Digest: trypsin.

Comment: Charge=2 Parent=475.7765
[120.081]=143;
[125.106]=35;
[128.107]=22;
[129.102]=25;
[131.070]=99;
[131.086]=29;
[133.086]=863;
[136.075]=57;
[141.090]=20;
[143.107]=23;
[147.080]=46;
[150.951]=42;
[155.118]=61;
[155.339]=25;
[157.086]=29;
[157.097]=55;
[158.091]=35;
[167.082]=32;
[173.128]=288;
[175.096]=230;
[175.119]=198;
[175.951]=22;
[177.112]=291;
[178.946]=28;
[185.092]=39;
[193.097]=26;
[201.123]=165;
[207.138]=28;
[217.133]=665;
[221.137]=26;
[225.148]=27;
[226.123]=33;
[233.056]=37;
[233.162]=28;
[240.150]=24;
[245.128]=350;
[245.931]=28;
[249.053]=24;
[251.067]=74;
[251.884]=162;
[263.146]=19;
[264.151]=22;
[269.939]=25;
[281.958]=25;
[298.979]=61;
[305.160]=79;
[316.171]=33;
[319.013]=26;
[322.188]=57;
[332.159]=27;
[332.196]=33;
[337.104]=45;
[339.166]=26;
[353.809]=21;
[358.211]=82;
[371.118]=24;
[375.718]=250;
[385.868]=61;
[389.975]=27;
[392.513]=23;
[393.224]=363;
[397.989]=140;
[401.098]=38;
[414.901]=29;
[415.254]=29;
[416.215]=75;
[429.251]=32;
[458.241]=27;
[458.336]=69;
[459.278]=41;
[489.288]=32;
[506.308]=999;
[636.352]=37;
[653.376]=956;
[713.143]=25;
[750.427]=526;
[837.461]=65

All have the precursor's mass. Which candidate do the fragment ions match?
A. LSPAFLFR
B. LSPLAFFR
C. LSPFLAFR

Option C. Matches (b and y ions) = 7 for A, 7 for B and 9 for C.

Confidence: fairly confident, 90%
Other possibilities: ISPFLAFR, doubtful, 10%
Peak identities for the leading candidate: 175.119 [y1+] | 322.188 [y2+] | 393.224 [y3+] | 506.308 [y4+] | 653.376 [y5+] | 750.427 [y6+] | 375.718 [y6++] | 837.461 [y7+] | 201.123 [b2+] | 158.091 [y1-NH3+] | 305.160 [y2-NH3+] | 636.352 [y5-NH3+] | 173.128 [a2+] | 157.097 [internal SP-CO] | 167.082 [internal SP-H2O] | 185.092 [internal SP] | 217.133 [internal PF-CO] | 245.128 [internal PF] | 332.159 [internal SPF] | 332.196 [internal FLA] | 358.211 [internal PFL] | 429.251 [internal PFLA] | 120.081 [imm F]